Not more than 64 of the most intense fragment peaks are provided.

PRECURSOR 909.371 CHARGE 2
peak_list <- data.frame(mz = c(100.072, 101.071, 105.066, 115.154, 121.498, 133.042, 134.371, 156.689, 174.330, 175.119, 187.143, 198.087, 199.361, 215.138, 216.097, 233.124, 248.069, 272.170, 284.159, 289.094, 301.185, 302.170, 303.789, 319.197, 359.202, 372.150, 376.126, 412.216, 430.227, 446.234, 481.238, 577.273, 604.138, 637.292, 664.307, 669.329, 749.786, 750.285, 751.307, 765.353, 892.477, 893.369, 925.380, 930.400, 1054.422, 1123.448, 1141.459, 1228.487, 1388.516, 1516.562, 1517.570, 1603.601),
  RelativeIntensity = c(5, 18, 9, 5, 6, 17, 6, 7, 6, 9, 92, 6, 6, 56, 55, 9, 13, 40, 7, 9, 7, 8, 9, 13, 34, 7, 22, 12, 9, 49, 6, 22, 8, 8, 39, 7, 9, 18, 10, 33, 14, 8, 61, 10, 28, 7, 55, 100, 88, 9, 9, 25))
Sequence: TLSQC[+57.0215]SSEC[+57.0215]TSMSSPR, probability 99%
PTMs: carbamidomethylation on C5 and carbamidomethylation on C9
Elemental formula: C68H116N22O30S3
Explained intensity: 86%
Backbone bonds with an ion: 14 of 15
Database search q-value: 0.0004
Residues the ladder does not order: T1-L2
Peak assignments:
  1228.487 y11
  187.143 a2
  1388.516 y12
  925.380 y8
  215.138 b2
  1141.459 y10
  216.097 int SQ
  446.234 y4
  272.170 y2
  664.307 y6
  359.202 y3
  765.353 y7
  1054.422 y9
  1603.601 y14
  577.273 y5
  376.126 int SQC[+57.0215]
  750.285 y13-NH3++
  101.071 immonium Q
  133.042 immonium C(cam)
  248.069 int C[+57.0215]S
  412.216 b4-H2O
  289.094 int QC[+57.0215]
  175.119 y1
  749.786 y13-H2O++
  430.227 b4
  1517.570 y13 iso1
  1516.562 y13
  893.369 b8
  302.170 b3
  1123.448 y10-H2O
  284.159 b3-H2O
  198.087 int SQ-H2O

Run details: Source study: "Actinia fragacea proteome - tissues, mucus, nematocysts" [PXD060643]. Species: Actinia fragacea. The sample: extract: SDT buffer protein extract, trypsin digest. The proteins underwent trypsin digestion. Fragment spectra were generated by HCD and measured on Q Exactive HF.